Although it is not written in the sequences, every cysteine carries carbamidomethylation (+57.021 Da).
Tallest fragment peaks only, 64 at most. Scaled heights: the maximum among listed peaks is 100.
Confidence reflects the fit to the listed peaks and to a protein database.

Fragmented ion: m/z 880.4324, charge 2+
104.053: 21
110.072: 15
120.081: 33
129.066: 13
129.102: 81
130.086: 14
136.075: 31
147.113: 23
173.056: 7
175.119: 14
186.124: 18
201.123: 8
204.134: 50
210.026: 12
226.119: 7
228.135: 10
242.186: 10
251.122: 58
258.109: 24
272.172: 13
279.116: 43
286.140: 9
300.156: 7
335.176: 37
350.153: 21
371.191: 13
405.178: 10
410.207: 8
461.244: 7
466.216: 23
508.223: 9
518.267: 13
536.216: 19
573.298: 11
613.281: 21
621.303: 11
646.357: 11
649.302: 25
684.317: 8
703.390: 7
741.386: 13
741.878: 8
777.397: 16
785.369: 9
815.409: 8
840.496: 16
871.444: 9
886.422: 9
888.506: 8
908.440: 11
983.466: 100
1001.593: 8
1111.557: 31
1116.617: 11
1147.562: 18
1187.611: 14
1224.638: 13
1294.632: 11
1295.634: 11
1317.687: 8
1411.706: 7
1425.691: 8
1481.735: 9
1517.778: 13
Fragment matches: {"104.053": "immonium M", "120.081": "immonium F", "129.066": "internal AG", "129.102": "y1-H2O", "130.086": "y1-NH3", "147.113": "y1", "186.124": "y2-H2O", "204.134": "y2", "242.186": "internal LK", "251.122": "a2", "258.109": "internal AGE", "279.116": "b2", "300.156": "internal GEL", "335.176": "y3", "350.153": "b3", "371.191": "internal AGEL", "405.178": "internal FAGE", "466.216": "y4", "508.223": "a5", "536.216": "b5", "613.281": "y5", "621.303": "a6", "649.302": "b6", "684.317": "y6", "741.386": "y14(2+)", "777.397": "b7", "785.369": "y7", "886.422": "y8", "983.466": "y9", "1111.557": "y10", "1147.562": "b11", "1224.638": "y11", "1294.632": "b12", "1295.634": "b12 13C", "1425.691": "b13", "1481.735": "y14"}
Proposed peptides: {"MFAGELKPTTAFMMGK": 0.99}
PTMs: none
Mass error: -0.3 ppm
Intensity explained: 74%
Bonds covered: 13 of 15
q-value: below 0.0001
Source protein: SCP2 domain-containing protein (DPMN_081156, A0A9D3Y7I5)
Order taken from the database: M1-F2, G4-E5

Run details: The sample is from Dreissena rostriformis bugensis. Experimental condition: material: digestive gland. Proteolysis: trypsin. MS instrument: Q Exactive HF-X.